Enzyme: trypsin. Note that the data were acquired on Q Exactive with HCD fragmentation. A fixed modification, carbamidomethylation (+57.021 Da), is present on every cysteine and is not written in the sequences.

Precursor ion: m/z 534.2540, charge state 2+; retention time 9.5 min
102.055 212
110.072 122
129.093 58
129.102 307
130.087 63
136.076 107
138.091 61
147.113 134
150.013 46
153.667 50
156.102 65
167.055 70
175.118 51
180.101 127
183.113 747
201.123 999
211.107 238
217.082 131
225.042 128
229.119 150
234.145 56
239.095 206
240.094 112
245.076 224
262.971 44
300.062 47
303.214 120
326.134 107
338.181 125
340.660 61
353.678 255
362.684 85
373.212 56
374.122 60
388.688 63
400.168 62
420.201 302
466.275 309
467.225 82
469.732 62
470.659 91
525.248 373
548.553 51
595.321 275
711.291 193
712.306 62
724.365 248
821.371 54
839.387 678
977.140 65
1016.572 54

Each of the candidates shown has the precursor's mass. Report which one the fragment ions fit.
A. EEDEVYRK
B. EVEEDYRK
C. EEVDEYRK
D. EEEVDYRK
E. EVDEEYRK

Pick E, EVDEEYRK. Matched ions (b and y): 5 for A, 7 for B, 5 for C, 4 for D and 10 for E.

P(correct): 0.99
Peak annotations: 102.055 a1+; 129.102 y1-H2O+; 130.087 y1-NH3+; 136.076 Imm-Y; 147.113 y1+; 201.123 a2+; 211.107 b2-H2O+; 217.082 int. DE-CO; 229.119 b2+; 245.076 int. DE; 303.214 y2+; 326.134 b3-H2O+; 353.678 y5-H2O++; 362.684 y5++; 374.122 int. DEE; 420.201 y6++; 466.275 y3+; 469.732 y7++; 525.248 precursor-H2O++; 595.321 y4+; 724.365 y5+; 821.371 y6-H2O+; 839.387 y6+